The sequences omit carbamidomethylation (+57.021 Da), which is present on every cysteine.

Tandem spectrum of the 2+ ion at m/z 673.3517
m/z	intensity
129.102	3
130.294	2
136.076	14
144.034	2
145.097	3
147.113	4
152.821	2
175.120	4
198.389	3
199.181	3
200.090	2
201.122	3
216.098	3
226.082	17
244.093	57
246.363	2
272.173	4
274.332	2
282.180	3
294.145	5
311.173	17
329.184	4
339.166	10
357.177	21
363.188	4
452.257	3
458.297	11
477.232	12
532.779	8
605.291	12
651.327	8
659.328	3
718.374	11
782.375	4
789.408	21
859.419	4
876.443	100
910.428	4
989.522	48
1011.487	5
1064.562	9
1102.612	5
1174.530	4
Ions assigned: y1 +K 147.113, y3 +SE 363.188, y4 +N 477.232, y5 +Q 605.291, y6 +I 718.374, y7 +A 789.408, y8 +S 876.443, y9 +I 989.522, y10 +I 1102.612, b2 +EN 244.093, b3 +I 357.177, y1-H2O 129.102, y8-NH3 859.419, b2-H2O 226.082, b3-H2O 339.166, a2 216.098, a3 329.184, int IS 201.122
Possible peptides:
#1 ENIISAIQNSEK	0.99
PTMs: none
Molecular formula: C56H96N16O22
Bonds covered: 9 of 11
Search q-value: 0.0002
Source protein: Aryl hydrocarbon receptor nuclear translocator-like protein 1 (LOC113498517, A0A7E5W234)
Measured neutral mass: 1344.689 Da

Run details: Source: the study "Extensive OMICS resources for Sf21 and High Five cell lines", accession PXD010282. Organisms in this study: Spodoptera frugiperda and Trichoplusia ni. Sample details: strain: High Five; material: cells; extract: tryptic peptides, high pH reversed-phase prefractionated; method: MaxQuant Andromeda peak list, HCD FTMS. Cleavage enzyme: trypsin. Processing: isotope clusters collapsed and converted to charge 1; other peaks left as measured.